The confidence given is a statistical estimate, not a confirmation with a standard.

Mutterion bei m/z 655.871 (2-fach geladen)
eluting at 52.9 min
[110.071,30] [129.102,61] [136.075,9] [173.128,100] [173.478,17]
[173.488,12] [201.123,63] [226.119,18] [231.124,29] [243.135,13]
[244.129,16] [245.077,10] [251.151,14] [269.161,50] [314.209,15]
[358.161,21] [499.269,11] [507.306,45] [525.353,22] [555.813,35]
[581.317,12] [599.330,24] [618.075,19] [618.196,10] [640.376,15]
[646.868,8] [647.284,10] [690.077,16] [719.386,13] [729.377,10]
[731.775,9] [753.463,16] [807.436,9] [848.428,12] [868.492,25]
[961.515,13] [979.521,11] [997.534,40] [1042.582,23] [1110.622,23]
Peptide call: SLIEDIDKKHL
Match confidence: very high
Competing matches: nothing close
PTMs: none; Monoisotopic mass: 1309.7242 Da; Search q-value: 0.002; Protein's organism: Homo sapiens; Order not shown by the fragments: S1-L2, H10-L11
Peak identities: a2+ 173.128, b2+ 201.123, y2+ 269.161, y8+ 997.534, y9++ 555.813, Imm-H 110.071, y7+ 868.492, y9+ 1110.622, b9+ 1042.582, y4+ 525.353, internal IED 358.161, y6+ 753.463, internal DK 244.129, b3+ 314.209, y5+ 640.376, y2-H2O+ 251.151, internal IE 243.135, b10-H2O++ 581.317, y8++ 499.269, y8-H2O+ 979.521, internal ED 245.077, precursor-H2O++ 646.868

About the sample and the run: The specimen is from Homo sapiens. Experimental condition: run type: fraction series; strain: SK-N-MC expressing HLA-A*02:01; material: cells; health: Ewing sarcoma; treatment: interferon gamma; dose: 100 IU/mL; time: 24 h; extract: HLA class I peptides (bb7.2 immunoprecipitation); fraction: 2. The peptides under study were measured in the absence of a protease digestion step. For these measurements the instrument was Orbitrap Fusion and fragmentation was done by HCD.